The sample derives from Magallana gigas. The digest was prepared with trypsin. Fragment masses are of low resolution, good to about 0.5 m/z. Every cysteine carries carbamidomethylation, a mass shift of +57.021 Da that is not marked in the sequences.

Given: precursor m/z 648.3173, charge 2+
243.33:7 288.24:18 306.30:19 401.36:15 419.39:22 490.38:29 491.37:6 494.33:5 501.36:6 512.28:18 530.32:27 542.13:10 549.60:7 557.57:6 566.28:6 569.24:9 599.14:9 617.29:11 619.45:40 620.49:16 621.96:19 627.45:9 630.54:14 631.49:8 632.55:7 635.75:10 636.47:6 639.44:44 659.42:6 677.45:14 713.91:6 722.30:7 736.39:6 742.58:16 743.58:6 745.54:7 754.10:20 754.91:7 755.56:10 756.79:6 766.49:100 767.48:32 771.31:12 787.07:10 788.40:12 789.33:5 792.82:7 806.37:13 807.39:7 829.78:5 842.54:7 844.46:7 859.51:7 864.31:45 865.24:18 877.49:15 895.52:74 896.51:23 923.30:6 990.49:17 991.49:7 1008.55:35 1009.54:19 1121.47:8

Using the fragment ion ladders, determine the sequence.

The neutral mass calculated from the precursor m/z 648.3173 and charge 2+ is 1294.620 Da.

The y ladder begins at 19.018 (water plus a proton) and is read from the C-terminus:
y2 306.30: +287.28 = a gap that fits M + R, or T + W (order open)
y3 419.39: +113.09 = L/I
y4 490.38: +70.99 = A
y5 619.45: +129.07 = E
y6 766.49: +147.04 = F
y7 895.52: +129.03 = E
y8 1008.55: +113.03 = L/I
MH+ exceeds the last y ion by 287.08, corresponding to a gap that fits M + R, or T + W (order open)

b ions: N-terminus first, starting mass one proton (1.007):
b 288.24: +287.23 = a gap that fits M + R, or T + W (order open)
b 530.32: +242.08 = a gap that fits E + L/I, or K/Q + N (order open)
b 677.45: +147.13 = F
b 806.37: +128.92 = E
b 877.49: +71.12 = A
b 990.49: +113.00 = L/I
b 1121.47: +130.98 = M
Between the last b ion and the whole peptide (MH+ - H2O): 156.15 = R

Putting the steps together: [287.23 Da]LEFEALMR. This is not a full sequence. L stands for leucine or isoleucine, which have the same mass.

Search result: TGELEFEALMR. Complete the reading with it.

Gap 287.23 -> TGE (287.112)
Peptide mass: 1294.623 Da (calculated).

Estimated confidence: near certain
What each peak is: [(766.49, "y6"), (895.52, "y7"), (639.44, "precursor-H2O^2"), (619.45, "y5"), (1008.55, "y8"), (767.48, "y6 iso1"), (490.38, "y4"), (530.32, "b5"), (896.51, "y7 iso1"), (419.39, "y3"), (1009.54, "y8 iso1"), (306.30, "y2"), (288.24, "b3"), (512.28, "b5-H2O"), (990.49, "b9"), (620.49, "y5 iso1"), (401.36, "b4 or y3-H2O"), (877.49, "b8"), (677.45, "b6"), (806.37, "b7"), (788.40, "b7-H2O"), (1121.47, "b10"), (807.39, "b7 iso1"), (859.51, "b8-H2O"), (659.42, "b6-H2O"), (491.37, "y4 iso1"), (789.33, "b7-H2O iso1")]